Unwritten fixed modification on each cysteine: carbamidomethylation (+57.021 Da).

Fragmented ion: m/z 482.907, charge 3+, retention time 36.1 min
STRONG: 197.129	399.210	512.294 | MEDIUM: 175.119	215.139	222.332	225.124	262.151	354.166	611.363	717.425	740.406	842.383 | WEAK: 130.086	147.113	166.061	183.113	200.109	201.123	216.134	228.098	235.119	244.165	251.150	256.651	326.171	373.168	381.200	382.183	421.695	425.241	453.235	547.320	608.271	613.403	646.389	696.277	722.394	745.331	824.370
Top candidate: ELFSKPHTDNMK, probability 0.90
Chemical formula: C63H99N17O20S
Theoretical neutral mass: 1445.6973 Da
Share of listed intensity explained: 19%
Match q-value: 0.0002
Neutral mass: 1445.699 Da
Order not fixed by the main ion series: E1-K5, T8-M11
Matched peaks: 147.11 is y(1) | 608.27 is y(5) | 745.33 is y(6) | 373.17 is y(6)(2+) | 842.38 is y(7) | 421.70 is y(7)(2+) | 130.09 is y(1)-NH3 | 824.37 is y(7)-H2O | 225.12 is b(2)-H2O | 215.14 is a(2)

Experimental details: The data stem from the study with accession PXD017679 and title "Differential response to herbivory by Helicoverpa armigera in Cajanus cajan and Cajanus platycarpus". Organism: Cajanus cajan. The protease here was trypsin. Acquisition was done on Q Exactive HF.